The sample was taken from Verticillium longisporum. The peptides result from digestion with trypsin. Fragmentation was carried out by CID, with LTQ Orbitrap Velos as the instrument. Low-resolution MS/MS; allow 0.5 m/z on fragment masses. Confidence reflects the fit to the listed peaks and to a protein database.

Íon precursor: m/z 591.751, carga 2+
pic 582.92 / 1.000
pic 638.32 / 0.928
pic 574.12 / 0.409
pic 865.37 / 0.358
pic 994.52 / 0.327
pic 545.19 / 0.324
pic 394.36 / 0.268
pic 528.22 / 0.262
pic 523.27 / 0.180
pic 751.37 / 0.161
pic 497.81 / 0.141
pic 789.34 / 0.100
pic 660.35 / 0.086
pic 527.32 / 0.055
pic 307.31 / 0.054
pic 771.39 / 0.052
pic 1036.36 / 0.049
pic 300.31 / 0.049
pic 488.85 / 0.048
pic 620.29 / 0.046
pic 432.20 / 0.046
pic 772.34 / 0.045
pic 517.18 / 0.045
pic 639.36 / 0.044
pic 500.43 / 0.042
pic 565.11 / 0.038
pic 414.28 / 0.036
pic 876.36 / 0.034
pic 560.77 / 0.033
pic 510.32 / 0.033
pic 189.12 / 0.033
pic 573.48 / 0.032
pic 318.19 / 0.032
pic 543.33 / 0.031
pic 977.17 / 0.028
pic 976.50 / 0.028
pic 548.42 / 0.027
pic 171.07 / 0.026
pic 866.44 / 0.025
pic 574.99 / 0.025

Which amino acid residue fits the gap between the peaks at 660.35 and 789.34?
The spacing comes out at 128.99. That corresponds to glutamate (E), residue mass 129.04.

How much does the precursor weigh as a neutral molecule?
It is 1181.487 Da, since (m/z − 1.00728) × 2 gives that value.

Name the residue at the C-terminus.
K, that is, lysine.

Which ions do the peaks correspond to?
307.31	y2
394.36	y3
523.27	y4
638.32	y5
751.37	y6
865.37	y7
994.52	y8
497.81	y8²⁺
548.42	y9²⁺
189.12	b2
318.19	b3
432.20	b4
545.19	b5
660.35	b6
789.34	b7
876.36	b8
1036.36	b9
620.29	y5-H2O
976.50	y8-H2O
171.07	b2-H2O
300.31	b3-H2O
414.28	b4-H2O
527.32	b5-H2O
528.22	b5-NH3
771.39	b7-H2O
582.92	p-H2O²⁺
639.36	y5 13C
866.44	y7 13C

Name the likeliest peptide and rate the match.
STENIDESC(+57.02)K
Probability correct: 0.99

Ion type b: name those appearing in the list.
b2, b3, b4, b5, b6, b7, b8 and b9.